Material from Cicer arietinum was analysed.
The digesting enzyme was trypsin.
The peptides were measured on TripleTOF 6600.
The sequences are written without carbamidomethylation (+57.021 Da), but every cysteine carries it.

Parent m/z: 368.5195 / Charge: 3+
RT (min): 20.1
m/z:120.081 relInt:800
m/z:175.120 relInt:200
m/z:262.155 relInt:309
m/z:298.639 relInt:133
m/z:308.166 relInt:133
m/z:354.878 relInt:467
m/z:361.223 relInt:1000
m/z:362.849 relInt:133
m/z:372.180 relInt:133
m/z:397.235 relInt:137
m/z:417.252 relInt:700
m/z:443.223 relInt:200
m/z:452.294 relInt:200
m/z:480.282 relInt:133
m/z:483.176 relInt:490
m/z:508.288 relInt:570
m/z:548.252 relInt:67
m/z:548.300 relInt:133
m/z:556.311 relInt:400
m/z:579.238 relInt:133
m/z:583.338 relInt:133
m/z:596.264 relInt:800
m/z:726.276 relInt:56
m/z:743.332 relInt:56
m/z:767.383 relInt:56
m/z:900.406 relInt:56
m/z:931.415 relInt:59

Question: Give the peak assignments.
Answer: y1 at 175.120, y2 at 262.155, y3 at 361.223, y4 at 508.288, b4 at 483.176, b5 at 596.264, b5++ at 298.639, b6 at 743.332, b5-NH3 at 579.238, precursor-NH3+++ at 362.849, Imm-F at 120.081

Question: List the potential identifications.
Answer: AHCNLFVSR (very strong, 99%)

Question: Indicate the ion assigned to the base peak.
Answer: The peak at m/z 361.223 belongs to y3, i.e. the last 3 residues (VSR), charge 1+.